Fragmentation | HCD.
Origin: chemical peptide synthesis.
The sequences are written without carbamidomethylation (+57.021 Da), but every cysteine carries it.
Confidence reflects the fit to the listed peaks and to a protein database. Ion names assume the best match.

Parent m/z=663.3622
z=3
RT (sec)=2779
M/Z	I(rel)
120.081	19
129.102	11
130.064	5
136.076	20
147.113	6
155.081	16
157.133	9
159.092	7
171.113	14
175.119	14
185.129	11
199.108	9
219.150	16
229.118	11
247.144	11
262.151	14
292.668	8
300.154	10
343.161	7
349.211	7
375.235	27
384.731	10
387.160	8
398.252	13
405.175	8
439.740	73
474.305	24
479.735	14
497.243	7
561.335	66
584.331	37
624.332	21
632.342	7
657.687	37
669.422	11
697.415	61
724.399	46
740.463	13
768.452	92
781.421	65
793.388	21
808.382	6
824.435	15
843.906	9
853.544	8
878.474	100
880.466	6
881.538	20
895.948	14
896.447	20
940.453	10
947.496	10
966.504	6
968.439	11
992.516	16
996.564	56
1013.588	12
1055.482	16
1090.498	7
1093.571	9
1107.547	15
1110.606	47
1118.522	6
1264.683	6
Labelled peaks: 175.119 -> y(1), 262.151 -> y(2), 375.235 -> y(3), 474.305 -> y(4), 561.335 -> y(5), 724.399 -> y(6), 781.421 -> y(7), 878.474 -> y(8), 439.740 -> y(8)²⁺, 992.516 -> y(9), 1107.547 -> y(10), 398.252 -> b(3), 584.331 -> b(4), 292.668 -> b(4)²⁺, 697.415 -> b(5), 349.211 -> b(5)²⁺, 768.452 -> b(6), 384.731 -> b(6)²⁺, 881.538 -> b(7), 996.564 -> b(8), 1110.606 -> b(9), 1264.683 -> b(11), 1093.571 -> b(9)-NH3, 624.332 -> b(11)-NH3²⁺, 669.422 -> a(5), 853.544 -> a(7), 657.687 -> parent-NH3³⁺, 155.081 -> internal PG, 157.133 -> internal LA-CO, 185.129 -> internal LA, 229.118 -> internal LD, 300.154 -> internal ALD, 343.161 -> internal LDN, 405.175 -> internal PGYS, 136.076 -> Y immonium, 159.092 -> W immonium
Putative peptide: RQLWLALDNPGYSVLSR
Confidence in the match: 0.99
PTMs: none
Chemical formula: C90H142N26O25
Precursor error: +0.4 ppm
Matched intensity: 76%
Bonds covered: 14 of 16
Precursor neutral mass: 1987.065 Da
Order taken from the database: R1-L3